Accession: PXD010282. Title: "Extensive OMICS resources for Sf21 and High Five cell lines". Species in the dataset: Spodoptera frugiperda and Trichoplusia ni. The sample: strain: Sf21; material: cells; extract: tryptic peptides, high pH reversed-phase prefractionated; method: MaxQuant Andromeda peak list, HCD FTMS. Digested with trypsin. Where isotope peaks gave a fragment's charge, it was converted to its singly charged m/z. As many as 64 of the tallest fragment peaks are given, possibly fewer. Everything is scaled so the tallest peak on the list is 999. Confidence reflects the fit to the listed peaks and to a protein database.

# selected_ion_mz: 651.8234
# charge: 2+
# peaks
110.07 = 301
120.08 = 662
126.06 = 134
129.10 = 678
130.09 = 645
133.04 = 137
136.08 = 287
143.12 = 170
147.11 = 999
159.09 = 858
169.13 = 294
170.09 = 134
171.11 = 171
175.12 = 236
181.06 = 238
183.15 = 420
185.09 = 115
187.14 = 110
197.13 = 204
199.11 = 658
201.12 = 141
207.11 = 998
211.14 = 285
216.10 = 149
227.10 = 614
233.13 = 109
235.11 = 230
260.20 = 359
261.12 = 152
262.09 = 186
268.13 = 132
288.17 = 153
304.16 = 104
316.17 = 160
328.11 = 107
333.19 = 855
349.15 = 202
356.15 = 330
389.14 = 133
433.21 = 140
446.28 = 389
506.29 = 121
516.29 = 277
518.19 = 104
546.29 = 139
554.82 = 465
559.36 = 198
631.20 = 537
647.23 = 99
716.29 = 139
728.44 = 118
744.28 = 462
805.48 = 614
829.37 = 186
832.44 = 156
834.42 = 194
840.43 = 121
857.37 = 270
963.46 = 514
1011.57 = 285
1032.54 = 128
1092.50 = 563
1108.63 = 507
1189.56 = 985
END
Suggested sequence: IPEEC[Carbamidomethyl]DILWK
Probability: 0.99
Runners-up: none found
Modified residues: carbamidomethylation on C5 | Precursor error: -0.3 ppm | Bonds covered: 8 of 9 | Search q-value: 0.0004 | Source protein: Alkylated DNA repair protein alkB homolog 8 (LOC118263392, A0A9R0F4A7) | Protein positions: 185-194 | Observed mass: 1301.632 Da | Residues whose order the peaks leave open: C5-D6
Peak assignments: y1 (147.11), y2 (333.19), y3 (446.28), y4 (559.36), y6 (834.42), y7 (963.46), y8 (1092.50), y9 (1189.56), b2 (211.14), b6 (744.28), b7 (857.37), y1-H2O (129.10), y1-NH3 (130.09), y2-NH3 (316.17), a2 (183.15), a6 (716.29), a7 (829.37), internal PEE (356.15), internal EC[Carbamidomethyl]DI (518.19), internal PEEC[Carbamidomethyl]D (631.20), imm C(cam) (133.04), imm W (159.09)